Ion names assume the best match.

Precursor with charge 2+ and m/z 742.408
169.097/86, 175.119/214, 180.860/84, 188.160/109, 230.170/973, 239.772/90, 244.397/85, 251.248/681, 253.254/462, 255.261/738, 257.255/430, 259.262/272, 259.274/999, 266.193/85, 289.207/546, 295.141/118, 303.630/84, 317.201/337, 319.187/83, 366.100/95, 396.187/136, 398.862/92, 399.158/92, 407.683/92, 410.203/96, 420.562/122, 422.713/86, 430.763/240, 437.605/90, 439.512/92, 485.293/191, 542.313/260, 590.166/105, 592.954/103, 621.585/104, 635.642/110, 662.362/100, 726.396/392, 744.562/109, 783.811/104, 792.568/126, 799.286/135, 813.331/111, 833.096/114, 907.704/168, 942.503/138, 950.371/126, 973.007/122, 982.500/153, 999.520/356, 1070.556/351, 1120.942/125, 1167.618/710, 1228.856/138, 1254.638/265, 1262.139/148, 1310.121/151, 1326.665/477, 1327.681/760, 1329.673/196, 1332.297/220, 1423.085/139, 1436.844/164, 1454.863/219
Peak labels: y1 175.12, cleaved tag 230.17, a1 289.21, b1 317.20, int(PAGPS) 410.20, b3 485.29, b4 542.31, b6 726.40, y9 942.50, y10-NH3 982.50, y10 999.52, y11 1070.56, y12 1167.62
Peptide: [TMT6plex]-SPAGPSPTNTIGR (0.99)
Calculated mass: 1482.7993 Da
Share of listed intensity explained: 32%
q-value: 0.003
Measured neutral mass: 1482.801 Da
Stretches of unproven order: P5-S6, P7-G12

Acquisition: The sample was obtained from Mytilus galloprovincialis. Digestion was done with trypsin. Instrument of acquisition: LTQ Orbitrap Elite.